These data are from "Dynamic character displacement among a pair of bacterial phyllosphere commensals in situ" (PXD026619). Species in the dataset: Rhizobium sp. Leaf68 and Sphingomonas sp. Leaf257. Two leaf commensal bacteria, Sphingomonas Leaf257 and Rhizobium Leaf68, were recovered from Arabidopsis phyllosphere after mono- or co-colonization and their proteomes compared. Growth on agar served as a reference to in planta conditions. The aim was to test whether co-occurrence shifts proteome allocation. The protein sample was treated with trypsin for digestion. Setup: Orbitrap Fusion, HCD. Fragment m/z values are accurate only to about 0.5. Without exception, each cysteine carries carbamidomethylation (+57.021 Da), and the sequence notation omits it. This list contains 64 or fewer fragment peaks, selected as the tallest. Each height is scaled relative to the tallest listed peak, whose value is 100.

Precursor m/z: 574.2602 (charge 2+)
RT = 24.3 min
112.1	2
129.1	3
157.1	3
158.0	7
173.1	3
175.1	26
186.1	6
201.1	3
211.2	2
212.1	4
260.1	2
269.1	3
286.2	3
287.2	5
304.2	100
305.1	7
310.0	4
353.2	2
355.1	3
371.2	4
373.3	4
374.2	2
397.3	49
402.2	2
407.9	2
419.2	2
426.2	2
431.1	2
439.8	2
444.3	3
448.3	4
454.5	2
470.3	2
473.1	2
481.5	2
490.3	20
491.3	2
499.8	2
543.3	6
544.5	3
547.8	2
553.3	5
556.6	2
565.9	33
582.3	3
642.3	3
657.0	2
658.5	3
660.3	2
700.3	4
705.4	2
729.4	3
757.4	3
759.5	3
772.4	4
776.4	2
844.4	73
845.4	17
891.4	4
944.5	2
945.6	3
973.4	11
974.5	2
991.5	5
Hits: unknown
Measured neutral mass: 1146.506 Da